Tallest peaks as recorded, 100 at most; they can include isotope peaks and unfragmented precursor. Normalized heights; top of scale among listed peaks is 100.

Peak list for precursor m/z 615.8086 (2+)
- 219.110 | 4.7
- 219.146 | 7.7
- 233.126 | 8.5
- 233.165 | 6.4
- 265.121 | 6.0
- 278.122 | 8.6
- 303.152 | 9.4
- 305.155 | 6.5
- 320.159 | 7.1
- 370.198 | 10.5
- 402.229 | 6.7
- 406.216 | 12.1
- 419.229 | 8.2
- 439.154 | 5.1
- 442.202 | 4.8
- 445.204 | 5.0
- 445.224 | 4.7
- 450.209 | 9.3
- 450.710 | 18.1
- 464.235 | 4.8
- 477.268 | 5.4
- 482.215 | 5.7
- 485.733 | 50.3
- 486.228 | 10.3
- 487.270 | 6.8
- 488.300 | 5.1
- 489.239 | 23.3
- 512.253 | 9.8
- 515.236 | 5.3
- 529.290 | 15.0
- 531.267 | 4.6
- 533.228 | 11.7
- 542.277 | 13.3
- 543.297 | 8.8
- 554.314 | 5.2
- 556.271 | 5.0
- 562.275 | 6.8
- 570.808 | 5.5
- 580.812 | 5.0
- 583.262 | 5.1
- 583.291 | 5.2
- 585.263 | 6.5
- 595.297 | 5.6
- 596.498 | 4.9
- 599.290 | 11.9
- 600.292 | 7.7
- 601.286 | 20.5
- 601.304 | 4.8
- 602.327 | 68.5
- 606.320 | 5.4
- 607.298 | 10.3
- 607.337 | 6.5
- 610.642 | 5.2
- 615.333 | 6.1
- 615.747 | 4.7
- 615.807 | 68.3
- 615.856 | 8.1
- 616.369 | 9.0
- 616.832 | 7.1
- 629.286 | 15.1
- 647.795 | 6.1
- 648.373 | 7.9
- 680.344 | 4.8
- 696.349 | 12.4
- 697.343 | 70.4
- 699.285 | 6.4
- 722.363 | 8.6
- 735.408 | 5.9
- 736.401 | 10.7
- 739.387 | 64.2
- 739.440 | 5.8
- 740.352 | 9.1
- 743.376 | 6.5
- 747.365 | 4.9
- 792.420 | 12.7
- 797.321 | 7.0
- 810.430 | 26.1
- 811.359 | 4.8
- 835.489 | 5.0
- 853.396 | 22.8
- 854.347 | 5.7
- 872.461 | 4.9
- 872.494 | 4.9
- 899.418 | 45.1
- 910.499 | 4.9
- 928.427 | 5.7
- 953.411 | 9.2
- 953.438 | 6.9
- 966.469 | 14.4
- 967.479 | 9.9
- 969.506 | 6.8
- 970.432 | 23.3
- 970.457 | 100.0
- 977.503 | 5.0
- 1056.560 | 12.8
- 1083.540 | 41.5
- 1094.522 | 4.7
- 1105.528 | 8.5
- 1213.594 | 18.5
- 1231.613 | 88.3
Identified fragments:
y4	489.24
y5 +L	602.33
y6 +H	739.39
y6++	370.20
y7 +C(cam)	899.42
y7++	450.21
y8 +A	970.46
y8++	485.73
y9 +I	1083.54
y9++	542.28
b5	629.29
y6-NH3	722.36
y8-NH3	953.44
b7-NH3	853.40
a2	233.17
precursor-NH3++	607.30
precursor++	615.81
Putative peptide: FIAC(cam)HLQEGR - 0.99
Modifications: carbamidomethylation on C4
Calculated mass: 1229.5975 Da
Mass error: +4.2 ppm
Explained intensity: 41%
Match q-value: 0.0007
Observed mass: 1229.603 Da
Order not fixed by the main ion series: Q7-R10

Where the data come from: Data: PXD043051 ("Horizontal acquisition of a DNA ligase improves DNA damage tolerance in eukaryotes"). Sample organism: Adineta vaga. Sample details: material: whole animal soluble protein extract. Proteins were proteolysed with trypsin. What were the spectra measured on? timsTOF Pro.